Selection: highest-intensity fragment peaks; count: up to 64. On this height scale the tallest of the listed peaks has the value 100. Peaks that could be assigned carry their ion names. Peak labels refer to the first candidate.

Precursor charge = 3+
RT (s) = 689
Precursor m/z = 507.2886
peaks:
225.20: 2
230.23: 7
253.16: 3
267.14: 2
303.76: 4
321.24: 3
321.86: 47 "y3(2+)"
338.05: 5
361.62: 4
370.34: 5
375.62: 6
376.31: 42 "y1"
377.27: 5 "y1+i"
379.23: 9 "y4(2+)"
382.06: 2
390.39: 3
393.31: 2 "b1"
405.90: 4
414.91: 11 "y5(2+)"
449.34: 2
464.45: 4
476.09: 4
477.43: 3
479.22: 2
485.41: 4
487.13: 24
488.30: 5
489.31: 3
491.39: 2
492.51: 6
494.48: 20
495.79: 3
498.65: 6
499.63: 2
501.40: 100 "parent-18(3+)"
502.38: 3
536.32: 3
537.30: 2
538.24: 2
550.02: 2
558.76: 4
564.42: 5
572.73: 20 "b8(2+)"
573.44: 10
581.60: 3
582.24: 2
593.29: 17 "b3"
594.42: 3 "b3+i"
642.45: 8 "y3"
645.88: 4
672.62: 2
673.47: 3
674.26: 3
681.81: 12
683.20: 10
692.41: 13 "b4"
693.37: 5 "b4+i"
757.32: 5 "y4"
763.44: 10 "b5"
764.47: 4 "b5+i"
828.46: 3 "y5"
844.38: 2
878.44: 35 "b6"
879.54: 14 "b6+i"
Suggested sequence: [TMT6plex]-YTVVADHEK[TMT6plex] - 0.99
Modifications: a TMT 6/10/11-plex tag on the N-terminus and a TMT 6/10/11-plex tag on K9
Theoretical neutral mass: 1518.8448 Da
Intensity explained: 63%
Protein match: Guanine nucleotide exchange factor DBS (MCF2L, O15068)

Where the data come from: The sample analysed here came from Homo sapiens. Sample details: material: cells (streptavidin-enriched proximity-labeled proteins); genotype: doxycycline-inducible AT1R-APEX overexpression; extract: biotin-streptavidin enrichment; method: TMT multiplexed labeling, Orbitrap. Digestion: trypsin. Fragmentation type: CID. Expect fragment mass errors of up to 0.5 m/z.